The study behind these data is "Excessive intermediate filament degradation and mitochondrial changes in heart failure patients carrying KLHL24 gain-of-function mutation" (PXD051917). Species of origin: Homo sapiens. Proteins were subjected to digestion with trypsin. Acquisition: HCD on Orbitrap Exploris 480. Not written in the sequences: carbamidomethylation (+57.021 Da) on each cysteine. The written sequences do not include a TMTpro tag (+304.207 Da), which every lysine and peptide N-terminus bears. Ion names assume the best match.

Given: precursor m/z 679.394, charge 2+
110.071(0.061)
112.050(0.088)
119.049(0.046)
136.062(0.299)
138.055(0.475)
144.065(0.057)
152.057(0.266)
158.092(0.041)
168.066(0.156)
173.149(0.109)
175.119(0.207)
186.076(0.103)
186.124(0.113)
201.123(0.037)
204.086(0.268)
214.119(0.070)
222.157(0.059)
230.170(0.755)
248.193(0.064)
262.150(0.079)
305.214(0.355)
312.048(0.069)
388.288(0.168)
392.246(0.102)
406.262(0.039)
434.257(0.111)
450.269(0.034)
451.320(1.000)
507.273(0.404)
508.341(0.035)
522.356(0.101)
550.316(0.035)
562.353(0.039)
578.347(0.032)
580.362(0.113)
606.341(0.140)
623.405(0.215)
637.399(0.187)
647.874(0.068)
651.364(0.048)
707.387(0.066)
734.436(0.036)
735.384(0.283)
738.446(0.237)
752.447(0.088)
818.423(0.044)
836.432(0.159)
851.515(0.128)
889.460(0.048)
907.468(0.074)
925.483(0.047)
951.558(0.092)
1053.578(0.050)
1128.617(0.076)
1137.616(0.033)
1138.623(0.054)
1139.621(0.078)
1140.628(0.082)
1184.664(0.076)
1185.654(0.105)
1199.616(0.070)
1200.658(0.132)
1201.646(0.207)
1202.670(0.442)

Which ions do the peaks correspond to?
305.21 tag ion | 392.25 b1 | 451.32 y1 | 507.27 b2 | 522.36 y2 | 578.35 a3 | 606.34 b3 | 623.41 y3 | 707.39 a4 | 734.44 y4-H2O | 735.38 b4 | 752.45 y4 | 818.42 b5-H2O | 836.43 b5 | 851.52 y5 | 889.46 b6-H2O | 907.47 b6

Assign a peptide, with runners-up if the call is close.
SDVETAK
P(correct): 99%
Alternative assignments: none

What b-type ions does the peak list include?
b1, b2, b3, b4, b5 and b6.

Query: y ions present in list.
y1, y2, y3, y4 and y5.

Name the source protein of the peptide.
Ras-associating and dilute domain-containing protein (RADIL, Q96JH8), residues 1060 to 1066.